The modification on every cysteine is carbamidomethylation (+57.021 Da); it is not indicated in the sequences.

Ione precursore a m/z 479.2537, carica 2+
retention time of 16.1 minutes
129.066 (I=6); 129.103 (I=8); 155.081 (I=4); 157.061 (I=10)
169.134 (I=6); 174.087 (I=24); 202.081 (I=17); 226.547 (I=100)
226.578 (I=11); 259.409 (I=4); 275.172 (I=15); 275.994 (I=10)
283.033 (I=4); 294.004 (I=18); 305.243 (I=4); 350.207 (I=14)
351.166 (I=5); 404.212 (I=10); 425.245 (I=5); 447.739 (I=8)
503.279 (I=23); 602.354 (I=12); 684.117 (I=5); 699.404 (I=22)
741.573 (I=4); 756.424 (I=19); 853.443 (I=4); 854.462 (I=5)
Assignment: NSGPVVEGAK, firm, 99%
Theoretical neutral mass: 956.4927 Da | Mass error: +0.1 ppm | Cleavages seen: 6 of 9 | From protein: Ig-like domain (Group 3) (CBS1_04245, A0ABX5QRR5) | Residues: 128-137 | Observed mass: 956.493 Da | Termini: one end was not made by the enzyme
Assigned peaks: {"int(GA)": 129.066, "y1-H2O+": 129.103, "int(GP)": 155.081, "a2+": 174.087, "b2+": 202.081, "y3+": 275.172, "y7++": 350.207, "y4+": 404.212, "y5+": 503.279, "y6+": 602.354, "y7+": 699.404, "y8+": 756.424}

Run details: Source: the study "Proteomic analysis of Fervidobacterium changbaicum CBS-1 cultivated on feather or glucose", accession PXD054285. The origin of the sample is Fervidobacterium changbaicum. Sample conditions: strain: CBS-1; genome: CP026721. Digestion protease: trypsin. MS/MS acquired on Orbitrap Exploris 480.